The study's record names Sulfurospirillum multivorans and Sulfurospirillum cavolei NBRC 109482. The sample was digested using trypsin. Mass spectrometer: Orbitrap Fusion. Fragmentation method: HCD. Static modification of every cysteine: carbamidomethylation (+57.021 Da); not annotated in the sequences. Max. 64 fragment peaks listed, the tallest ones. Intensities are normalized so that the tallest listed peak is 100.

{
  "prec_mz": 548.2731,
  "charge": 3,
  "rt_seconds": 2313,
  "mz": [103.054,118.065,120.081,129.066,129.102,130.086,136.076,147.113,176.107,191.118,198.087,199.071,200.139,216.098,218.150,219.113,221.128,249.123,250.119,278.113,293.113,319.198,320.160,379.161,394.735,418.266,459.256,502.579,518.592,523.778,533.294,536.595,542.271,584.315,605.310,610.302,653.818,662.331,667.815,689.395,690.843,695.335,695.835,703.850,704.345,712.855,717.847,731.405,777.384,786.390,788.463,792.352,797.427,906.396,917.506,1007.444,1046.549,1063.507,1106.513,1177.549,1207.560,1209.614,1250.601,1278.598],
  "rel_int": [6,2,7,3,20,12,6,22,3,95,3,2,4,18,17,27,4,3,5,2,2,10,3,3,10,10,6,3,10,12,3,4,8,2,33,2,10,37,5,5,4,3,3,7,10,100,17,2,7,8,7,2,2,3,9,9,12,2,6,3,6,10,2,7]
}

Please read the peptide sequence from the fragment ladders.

The 3+ precursor ion, m/z 548.2731, has neutral mass 1641.797 Da.

Reading from the C-terminal end, the y series starts at water plus a proton (19.018):
y1 147.113: +128.095 = K
y2 218.150: +71.037 = A
y3 319.198: +101.048 = T
y4 418.266: +99.068 = V
y5 533.294: +115.028 = D
y6 689.395: +156.101 = R
y7 788.463: +99.068 = V
y8 917.506: +129.043 = E
y9 1046.549: +129.043 = E
y10 1209.614: +163.065 = Y
The whole peptide (MH+) lies 433.19 above the last y ion, matching an unassigned stretch

Stepping through the b ions from the N-terminus, beginning from a proton (1.007):
b2 219.113: +218.106 = perhaps A + F (order unknown)
b3 320.160: +101.047 = T

Joining the ladders at b 320.160 and y 1209.614: 114.04 = N

Partial sequence: [gap 218.106]TNYEEVRDVTAK.

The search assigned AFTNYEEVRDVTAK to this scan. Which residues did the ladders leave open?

218.106 Da is AF, whose residues add up to 218.106.
Its calculated mass is 1641.800 Da, and the precursor gives 1641.797.

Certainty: 99%
Ions assigned: 120.08 immonium F | 129.10 y1-H2O | 130.09 y1-NH3 | 136.08 immonium Y | 147.11 y1 | 191.12 a2 | 198.09 int. TN-H2O | 200.14 y2-H2O | 216.10 int. TN | 218.15 y2 | 219.11 b2 | 221.13 int. FT-CO | 249.12 int. FT | 250.12 int. NY-CO | 278.11 int. NY | 293.11 int. YE | 319.20 y3 | 320.16 b3 | 379.16 int. TNY | 394.74 y7²⁺ | 418.27 y4 | 459.26 y8²⁺ | 523.78 y9²⁺ | 533.29 y5 | 542.27 prec-H2O³⁺ | 605.31 y10²⁺ | 662.33 y11²⁺ | 689.40 y6 | 703.85 y12-H2O²⁺ | 704.35 y12-NH3²⁺ | 712.86 y12²⁺ | 777.38 y13-H2O²⁺ | 786.39 y13²⁺ | 788.46 y7 | 917.51 y8 | 1046.55 y9 | 1209.61 y10